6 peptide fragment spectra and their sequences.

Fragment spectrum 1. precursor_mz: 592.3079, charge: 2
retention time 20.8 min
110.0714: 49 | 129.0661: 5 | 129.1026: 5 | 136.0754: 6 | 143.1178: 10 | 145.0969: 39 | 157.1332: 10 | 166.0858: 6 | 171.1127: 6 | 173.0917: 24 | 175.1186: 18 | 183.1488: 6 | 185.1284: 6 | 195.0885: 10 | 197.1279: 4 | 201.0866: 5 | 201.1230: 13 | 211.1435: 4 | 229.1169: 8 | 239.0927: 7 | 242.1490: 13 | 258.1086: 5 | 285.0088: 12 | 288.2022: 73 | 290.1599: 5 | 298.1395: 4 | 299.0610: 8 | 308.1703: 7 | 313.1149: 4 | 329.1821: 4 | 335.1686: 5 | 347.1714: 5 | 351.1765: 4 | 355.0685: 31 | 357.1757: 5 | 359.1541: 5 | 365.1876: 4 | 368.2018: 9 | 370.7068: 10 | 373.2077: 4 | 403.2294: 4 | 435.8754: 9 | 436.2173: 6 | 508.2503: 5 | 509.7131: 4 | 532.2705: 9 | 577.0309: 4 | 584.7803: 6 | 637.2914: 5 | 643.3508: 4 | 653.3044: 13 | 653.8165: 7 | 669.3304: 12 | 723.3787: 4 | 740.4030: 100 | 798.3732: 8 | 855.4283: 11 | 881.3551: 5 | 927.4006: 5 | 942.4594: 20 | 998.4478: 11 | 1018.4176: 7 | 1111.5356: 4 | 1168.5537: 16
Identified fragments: 373.2077: y4, 643.3508: y6 +NR, 740.4030: y7 +P, 370.7068: y7++, 855.4283: y8 +D, 942.4594: y9 +S, 129.0661: b2 +AG, 242.1490: b3 +L, 329.1821: b4 +S, 723.3787: y7-NH3, 637.2914: b7-H2O, 368.2018: internal PNR
Best candidate: AGLSDPNRPIGS
ID confidence: 99%
Error: +1.6 ppm
Measured neutral mass: 1182.601 Da
Order taken from the database: A1-G2, N7-R8, P9-S12

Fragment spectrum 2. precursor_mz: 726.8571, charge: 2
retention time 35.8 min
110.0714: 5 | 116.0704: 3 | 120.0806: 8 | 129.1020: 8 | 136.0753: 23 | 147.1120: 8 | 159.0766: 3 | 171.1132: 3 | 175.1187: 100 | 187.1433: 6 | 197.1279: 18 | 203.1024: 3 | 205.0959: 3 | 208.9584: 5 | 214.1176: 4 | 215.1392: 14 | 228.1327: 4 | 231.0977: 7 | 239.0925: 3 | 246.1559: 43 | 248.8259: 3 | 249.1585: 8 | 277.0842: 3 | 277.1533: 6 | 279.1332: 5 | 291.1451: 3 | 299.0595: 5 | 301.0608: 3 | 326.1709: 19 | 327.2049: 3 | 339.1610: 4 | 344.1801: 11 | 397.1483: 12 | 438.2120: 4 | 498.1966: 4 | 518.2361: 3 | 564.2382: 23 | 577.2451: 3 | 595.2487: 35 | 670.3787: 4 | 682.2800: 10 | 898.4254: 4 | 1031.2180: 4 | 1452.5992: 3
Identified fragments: 175.1187: y1 +R, 246.1559: y2 +A, 397.1483: y3 +C[Trioxidation], 498.1966: y4 +T, 595.2487: y5 +P, 682.2800: y6 +S, 215.1392: b2 +LT, 344.1801: b3 +E, 670.3787: b6 +INV, 577.2451: y5-H2O, 197.1279: b2-H2O, 326.1709: b3-H2O, 187.1433: a2, 203.1024: internal TE-CO, 214.1176: internal NV, 228.1327: internal IN, 231.0977: internal TE, 327.2049: internal INV
Best candidate: LTEINVTSPTC[Trioxidation]AR
ID confidence: 85%
Error: +4.8 ppm
Measured neutral mass: 1451.700 Da
Order taken from the database: L1-T2, I4-V6

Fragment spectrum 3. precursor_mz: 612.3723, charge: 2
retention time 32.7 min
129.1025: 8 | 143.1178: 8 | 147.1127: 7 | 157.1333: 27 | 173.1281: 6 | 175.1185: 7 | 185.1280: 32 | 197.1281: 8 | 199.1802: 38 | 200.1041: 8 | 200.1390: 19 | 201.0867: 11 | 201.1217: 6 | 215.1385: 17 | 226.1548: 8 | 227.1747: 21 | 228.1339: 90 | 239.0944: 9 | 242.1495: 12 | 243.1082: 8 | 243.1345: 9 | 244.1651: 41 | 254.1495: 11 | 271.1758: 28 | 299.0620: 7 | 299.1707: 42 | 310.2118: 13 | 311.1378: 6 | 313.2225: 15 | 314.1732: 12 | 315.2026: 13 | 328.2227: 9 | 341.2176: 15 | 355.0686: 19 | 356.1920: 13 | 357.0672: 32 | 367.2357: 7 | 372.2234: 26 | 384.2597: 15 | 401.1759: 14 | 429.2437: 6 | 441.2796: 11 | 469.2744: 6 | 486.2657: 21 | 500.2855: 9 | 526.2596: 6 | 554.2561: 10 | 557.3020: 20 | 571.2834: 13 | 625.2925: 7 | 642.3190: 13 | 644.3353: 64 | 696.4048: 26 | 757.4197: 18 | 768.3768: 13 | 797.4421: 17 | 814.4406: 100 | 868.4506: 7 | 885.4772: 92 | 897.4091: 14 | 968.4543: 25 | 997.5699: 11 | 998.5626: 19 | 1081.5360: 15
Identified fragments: 147.1127: y1 +K, 372.2234: y4 +PAG, 500.2855: y6 +GA, 696.4048: y8 +PV, 797.4421: y9 +T, 997.5699: y11 +TV, 227.1747: b2 +II, 328.2227: b3 +T, 129.1025: y1-H2O, 310.2118: b3-H2O, 199.1802: a2
Best candidate: IITVTPVGAPAGK
ID confidence: 90%
Error: +1.2 ppm
Measured neutral mass: 1222.730 Da
Order taken from the database: P6-V7, G8-A9, P10-G12

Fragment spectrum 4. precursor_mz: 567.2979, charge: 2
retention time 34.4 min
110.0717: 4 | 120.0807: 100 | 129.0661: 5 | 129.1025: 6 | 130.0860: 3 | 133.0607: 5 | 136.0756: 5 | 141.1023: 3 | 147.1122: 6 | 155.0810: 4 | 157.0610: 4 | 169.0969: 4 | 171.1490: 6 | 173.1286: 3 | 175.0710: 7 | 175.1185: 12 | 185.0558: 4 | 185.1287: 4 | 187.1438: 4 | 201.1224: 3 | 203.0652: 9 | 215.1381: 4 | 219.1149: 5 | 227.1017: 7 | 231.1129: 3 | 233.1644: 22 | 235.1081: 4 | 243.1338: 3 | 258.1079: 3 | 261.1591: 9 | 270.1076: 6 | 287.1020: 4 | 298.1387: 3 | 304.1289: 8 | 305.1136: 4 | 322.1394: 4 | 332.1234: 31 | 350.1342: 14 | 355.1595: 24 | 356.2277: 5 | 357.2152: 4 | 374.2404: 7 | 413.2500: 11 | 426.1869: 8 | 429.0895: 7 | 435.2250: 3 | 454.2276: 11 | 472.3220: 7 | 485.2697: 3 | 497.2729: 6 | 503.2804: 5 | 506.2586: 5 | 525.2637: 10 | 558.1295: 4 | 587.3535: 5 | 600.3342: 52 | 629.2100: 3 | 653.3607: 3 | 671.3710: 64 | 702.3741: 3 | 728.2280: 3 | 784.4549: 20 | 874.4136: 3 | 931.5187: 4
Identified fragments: 147.1122: y1 +K, 374.2404: y3 +QV, 503.2804: y4 +E, 600.3342: y5 +P, 671.3710: y6 +A, 784.4549: y7 +I, 931.5187: y8 +F, 203.0652: b2 +N[Deamidated]S, 350.1342: b3 +F, 129.1025: y1-H2O, 130.0860: y1-NH3, 356.2277: y3-H2O, 357.2152: y3-NH3, 485.2697: y4-H2O, 653.3607: y6-H2O, 185.0558: b2-H2O, 332.1234: b3-H2O, 175.0710: a2, 322.1394: a3, 141.1023: internal AP-CO, 169.0969: internal AP, 185.1287: internal IA, 227.1017: internal PE, 233.1644: internal FI-CO, 235.1081: internal SF, 258.1079: internal EQ, 261.1591: internal FI, 298.1387: internal APE, 355.1595: internal PEQ, 454.2276: internal PEQV, 120.0807: imm F
Best candidate: N[Deamidated]SFIAPEQVK
ID confidence: 98%
Error: +4.2 ppm
Measured neutral mass: 1132.581 Da
Order taken from the database: N1-S2, Q8-V9

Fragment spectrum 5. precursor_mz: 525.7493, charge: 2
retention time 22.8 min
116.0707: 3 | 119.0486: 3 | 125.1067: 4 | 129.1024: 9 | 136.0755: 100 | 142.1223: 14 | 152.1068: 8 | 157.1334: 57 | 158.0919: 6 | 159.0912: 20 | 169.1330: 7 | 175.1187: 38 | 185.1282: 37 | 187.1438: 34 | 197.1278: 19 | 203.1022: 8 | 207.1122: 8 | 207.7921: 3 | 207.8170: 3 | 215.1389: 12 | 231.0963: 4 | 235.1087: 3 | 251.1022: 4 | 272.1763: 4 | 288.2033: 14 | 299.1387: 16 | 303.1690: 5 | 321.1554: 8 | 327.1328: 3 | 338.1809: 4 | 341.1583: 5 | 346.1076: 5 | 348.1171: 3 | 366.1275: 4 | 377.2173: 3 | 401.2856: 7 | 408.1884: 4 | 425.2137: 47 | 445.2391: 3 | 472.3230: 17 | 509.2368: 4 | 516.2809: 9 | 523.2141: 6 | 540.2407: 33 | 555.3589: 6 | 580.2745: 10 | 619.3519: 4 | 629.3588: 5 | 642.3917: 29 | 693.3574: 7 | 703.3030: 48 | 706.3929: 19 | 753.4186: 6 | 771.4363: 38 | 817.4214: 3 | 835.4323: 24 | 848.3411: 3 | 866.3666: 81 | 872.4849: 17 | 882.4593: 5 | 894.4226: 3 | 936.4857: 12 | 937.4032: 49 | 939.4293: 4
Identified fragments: 175.1187: y1 +R, 338.1809: y2 +Y, 425.2137: y3 +S, 540.2407: y4 +D, 703.3030: y5 +Y, 866.3666: y6 +Y, 937.4032: y7 +A, 185.1282: b2 +IA, 158.0919: y1-NH3, 321.1554: y2-NH3, 408.1884: y3-NH3, 523.2141: y4-NH3, 157.1334: a2, 207.1122: internal AY-CO, 235.1087: internal AY, 251.1022: internal SY, 299.1387: internal YY-CO, 327.1328: internal YY, 348.1171: internal YDS-H2O, 366.1275: internal YDS, 136.0755: imm Y
Best candidate: IAYYDSYR
ID confidence: 99%
Error: +2.1 ppm
Measured neutral mass: 1049.484 Da
Order taken from the database: none

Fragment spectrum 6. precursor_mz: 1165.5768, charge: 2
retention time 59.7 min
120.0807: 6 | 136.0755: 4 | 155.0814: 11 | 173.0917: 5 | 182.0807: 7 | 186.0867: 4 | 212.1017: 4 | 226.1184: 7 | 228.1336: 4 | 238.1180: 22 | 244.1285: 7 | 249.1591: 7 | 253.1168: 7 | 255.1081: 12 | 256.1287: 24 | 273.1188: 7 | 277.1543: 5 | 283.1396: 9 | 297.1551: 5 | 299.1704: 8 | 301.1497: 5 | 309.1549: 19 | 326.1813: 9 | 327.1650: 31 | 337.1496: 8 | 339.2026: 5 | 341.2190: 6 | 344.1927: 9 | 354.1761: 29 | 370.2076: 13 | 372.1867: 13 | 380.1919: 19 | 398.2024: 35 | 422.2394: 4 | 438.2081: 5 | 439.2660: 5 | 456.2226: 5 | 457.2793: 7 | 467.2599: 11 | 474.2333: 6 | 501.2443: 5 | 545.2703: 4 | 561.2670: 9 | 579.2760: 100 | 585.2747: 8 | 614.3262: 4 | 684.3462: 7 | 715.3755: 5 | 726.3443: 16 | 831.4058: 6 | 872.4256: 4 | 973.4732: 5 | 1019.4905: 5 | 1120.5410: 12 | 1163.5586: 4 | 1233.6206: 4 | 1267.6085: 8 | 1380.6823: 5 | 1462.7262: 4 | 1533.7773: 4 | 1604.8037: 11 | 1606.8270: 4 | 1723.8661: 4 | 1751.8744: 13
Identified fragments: 182.0807: y1 +Y, 253.1168: y2 +A, 579.2760: y6, 726.3443: y7 +F, 186.0867: b3 +GAG, 273.1188: b4 +S, 372.1867: b5 +V, 1462.7262: b15, 1533.7773: b16 +A, 1604.8037: b17 +A, 1751.8744: b18 +F, 561.2670: y6-H2O, 255.1081: b4-H2O, 354.1761: b5-H2O, 467.2599: b6-H2O, 614.3262: b7-H2O, 715.3755: b8-H2O, 344.1927: a5, 1723.8661: a18, 155.0814: internal PG, 173.0917: internal TA, 226.1184: internal GSV-H2O, 238.1180: internal PGT-H2O, 244.1285: internal GSV, 256.1287: internal PGT, 301.1497: internal GTAA, 327.1650: internal PGTA, 398.2024: internal PGTAA, 120.0807: imm F, 136.0755: imm Y
Best candidate: GAGSVIFTSTFVGHTAAFPGTAAY
ID confidence: 90%
Error: +0.5 ppm
Measured neutral mass: 2329.139 Da
Order taken from the database: G1-G3, I6-T15, P19-A22

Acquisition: The proteins underwent trypsin digestion. Tandem mass spectra were obtained on Q Exactive by means of HCD fragmentation.